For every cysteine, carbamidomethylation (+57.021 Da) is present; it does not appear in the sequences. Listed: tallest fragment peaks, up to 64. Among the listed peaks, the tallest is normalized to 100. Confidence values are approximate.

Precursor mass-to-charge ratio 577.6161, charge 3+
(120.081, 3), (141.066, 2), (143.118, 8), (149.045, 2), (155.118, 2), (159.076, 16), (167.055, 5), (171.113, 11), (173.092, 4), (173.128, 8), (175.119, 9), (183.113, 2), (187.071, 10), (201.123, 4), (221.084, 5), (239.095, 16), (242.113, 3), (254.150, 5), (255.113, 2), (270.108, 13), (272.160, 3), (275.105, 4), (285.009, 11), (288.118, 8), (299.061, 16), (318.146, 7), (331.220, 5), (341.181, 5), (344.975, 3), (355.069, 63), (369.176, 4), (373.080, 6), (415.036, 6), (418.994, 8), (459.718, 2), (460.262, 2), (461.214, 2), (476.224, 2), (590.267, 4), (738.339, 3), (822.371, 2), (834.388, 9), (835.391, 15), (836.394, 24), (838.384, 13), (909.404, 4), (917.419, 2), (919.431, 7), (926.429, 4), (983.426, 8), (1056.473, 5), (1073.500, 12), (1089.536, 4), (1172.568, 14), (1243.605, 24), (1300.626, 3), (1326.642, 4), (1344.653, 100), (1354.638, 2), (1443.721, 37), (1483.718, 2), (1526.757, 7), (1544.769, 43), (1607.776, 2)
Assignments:
- 120.081: imm. F
- 143.118: internal AV-CO
- 159.076: a2
- 171.113: internal AV
- 173.092: internal AT
- 173.128: internal TV-CO
- 175.119: y1
- 183.113: internal TV-H2O
- 187.071: b2
- 201.123: internal TV
- 254.150: internal ATV-H2O
- 270.108: b3-H2O
- 272.160: internal ATV
- 288.118: b3
- 331.220: y2
- 369.176: b4-H2O
- 460.262: y3
- 822.371: y6-NH3
- 909.404: y7-NH3
- 926.429: y7
- 1056.473: y8-NH3
- 1073.500: y8
- 1172.568: y9
- 1243.605: y10
- 1326.642: y11-H2O
- 1344.653: y11
- 1443.721: y12
- 1526.757: y13-H2O
- 1544.769: y13
ID: DATVTAVFSSYEERR (confidence 99%)
Mods: none | Elemental formula: C74H115N21O27 | Calculated monoisotopic mass: 1729.8271 Da | Precursor error: -0.4 ppm | Matched intensity: 58% | Source protein: ABC-type dipeptide/oligopeptide/nickel transport system, permease component (NCAV_1566, A0A2K5ASX2) | Residues: 187-201 | Organism: Candidatus Nitrosocaldus | Stretches of unproven order: D1-A2, S9-E12

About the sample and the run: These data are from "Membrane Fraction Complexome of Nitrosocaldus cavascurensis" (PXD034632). The sample was prepared from Candidatus Nitrosocaldus cavascurensis. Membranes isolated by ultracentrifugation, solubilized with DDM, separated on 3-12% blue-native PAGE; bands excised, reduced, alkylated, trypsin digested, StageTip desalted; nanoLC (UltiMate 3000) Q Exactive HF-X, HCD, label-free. Experimental condition: material: cell membrane fraction; medium: freshwater medium with 1 mM ammonium chloride and 1 mM pyruvate; setting: bioreactor batch culture at 68 °C, pH 7.0; extract: n-dodecyl-beta-D-maltoside solubilized membrane proteins, blue-native PAGE gel bands. Digested with trypsin. Fragment m/z values are singly charged equivalents where a charge could be assigned, and as recorded otherwise.